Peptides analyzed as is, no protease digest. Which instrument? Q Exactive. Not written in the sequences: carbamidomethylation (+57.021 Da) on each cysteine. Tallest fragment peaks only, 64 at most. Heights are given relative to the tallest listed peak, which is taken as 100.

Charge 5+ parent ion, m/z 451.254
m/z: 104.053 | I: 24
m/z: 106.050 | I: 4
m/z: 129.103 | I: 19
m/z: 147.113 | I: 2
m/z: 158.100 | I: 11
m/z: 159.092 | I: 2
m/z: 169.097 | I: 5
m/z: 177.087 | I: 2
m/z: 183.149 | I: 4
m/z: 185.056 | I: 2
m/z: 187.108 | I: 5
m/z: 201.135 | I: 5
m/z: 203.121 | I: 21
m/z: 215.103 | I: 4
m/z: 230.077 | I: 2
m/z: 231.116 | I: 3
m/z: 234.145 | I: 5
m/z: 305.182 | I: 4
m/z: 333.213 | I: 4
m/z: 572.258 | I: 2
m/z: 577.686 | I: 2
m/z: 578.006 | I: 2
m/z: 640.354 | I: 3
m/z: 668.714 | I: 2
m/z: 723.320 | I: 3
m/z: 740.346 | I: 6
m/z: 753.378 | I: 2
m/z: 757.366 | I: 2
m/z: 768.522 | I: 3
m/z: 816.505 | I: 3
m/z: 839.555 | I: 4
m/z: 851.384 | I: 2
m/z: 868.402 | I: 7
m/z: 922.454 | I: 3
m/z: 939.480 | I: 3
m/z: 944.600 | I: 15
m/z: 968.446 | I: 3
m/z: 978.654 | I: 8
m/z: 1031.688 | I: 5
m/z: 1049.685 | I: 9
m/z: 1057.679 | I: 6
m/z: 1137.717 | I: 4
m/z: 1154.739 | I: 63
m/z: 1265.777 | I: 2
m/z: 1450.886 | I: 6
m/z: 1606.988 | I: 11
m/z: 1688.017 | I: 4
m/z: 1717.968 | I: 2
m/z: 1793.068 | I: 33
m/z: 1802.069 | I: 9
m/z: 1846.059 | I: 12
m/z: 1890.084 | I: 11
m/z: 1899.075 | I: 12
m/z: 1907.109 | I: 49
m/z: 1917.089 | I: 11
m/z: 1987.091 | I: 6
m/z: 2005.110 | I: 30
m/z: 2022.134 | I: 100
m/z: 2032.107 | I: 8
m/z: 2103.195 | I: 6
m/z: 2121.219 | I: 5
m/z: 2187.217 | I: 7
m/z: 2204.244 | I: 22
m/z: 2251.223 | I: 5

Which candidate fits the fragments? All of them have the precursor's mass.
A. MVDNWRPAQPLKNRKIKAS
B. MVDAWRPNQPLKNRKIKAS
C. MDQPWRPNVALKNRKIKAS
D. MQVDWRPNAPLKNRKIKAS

Answer: A
The matched b and y ions number 14 for A, 11 for B, 7 for C and 8 for D.

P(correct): 0.99
Annotated peaks:
104.053  immonium M
106.050  y1
159.092  immonium W
169.097  int(PA)
177.087  y2
187.108  int(VD-28)
203.121  a2
215.103  int(VD)
230.077  int(DN)
231.116  b2
305.182  y3
572.258  int(DNWR)
816.505  y7
944.600  y8
1057.679  y9
1137.717  y10-17
1154.739  y10
1265.777  y11-17
1450.886  y13
1606.988  y14
1793.068  y15
1890.084  y16-17
1907.109  y16
2005.110  y17-17
2022.134  y17
2103.195  y18-18
2121.219  y18